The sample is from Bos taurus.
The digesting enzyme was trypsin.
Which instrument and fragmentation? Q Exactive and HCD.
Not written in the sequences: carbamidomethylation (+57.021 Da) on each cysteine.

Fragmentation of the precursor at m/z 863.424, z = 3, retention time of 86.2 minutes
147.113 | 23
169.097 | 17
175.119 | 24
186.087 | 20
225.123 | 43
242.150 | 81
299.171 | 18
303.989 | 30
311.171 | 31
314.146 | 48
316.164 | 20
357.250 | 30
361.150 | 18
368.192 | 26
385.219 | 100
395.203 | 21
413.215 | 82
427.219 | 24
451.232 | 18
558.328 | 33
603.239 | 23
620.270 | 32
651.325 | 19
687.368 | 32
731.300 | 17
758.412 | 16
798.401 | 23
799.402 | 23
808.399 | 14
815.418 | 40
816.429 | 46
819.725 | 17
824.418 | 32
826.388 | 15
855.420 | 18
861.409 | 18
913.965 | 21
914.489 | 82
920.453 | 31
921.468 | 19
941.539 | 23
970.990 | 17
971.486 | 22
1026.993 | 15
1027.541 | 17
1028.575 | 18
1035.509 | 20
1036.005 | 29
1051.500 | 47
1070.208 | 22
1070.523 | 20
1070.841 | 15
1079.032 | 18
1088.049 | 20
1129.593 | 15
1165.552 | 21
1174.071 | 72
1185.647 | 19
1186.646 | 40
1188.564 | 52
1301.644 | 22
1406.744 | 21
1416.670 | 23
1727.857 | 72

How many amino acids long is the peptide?
22 residues long.

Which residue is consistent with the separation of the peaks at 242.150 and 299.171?
A residue mass of 57.021, that of glycine (G), matches the observed gap of 57.021.

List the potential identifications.
IQGGYENVPTIDIHMNQINFER [high]

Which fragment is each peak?
* 175.12 = y1
* 225.12 = b2-NH3
* 242.15 = b2
* 299.17 = b3
* 311.17 = NVP internal
* 427.22 = PTID internal
* 451.23 = y3
* 651.33 = y10++
* 826.39 = b15-NH3++
* 855.42 = y14-H2O++
* 861.41 = b8
* 913.97 = y15++
* 920.45 = y7
* 970.99 = y16++
* 971.49 = y16++ iso1
* 1026.99 = y17-NH3++
* 1035.51 = y17++
* 1036.01 = y17++ iso1
* 1051.50 = y8
* 1165.55 = y20-NH3++
* 1174.07 = y20++
* 1188.56 = y9
* 1301.64 = y10
* 1416.67 = y11
* 1727.86 = y14
Further peaks fit a co-eluting peptide: AGGAGVPAFYTSTGYGTLVQEGGSPIK (3+), giving y1 147.11, b3 186.09, b5 314.15, y3 357.25, b6 413.22, y6 558.33, y7 687.37, y9 914.49, y12 1185.65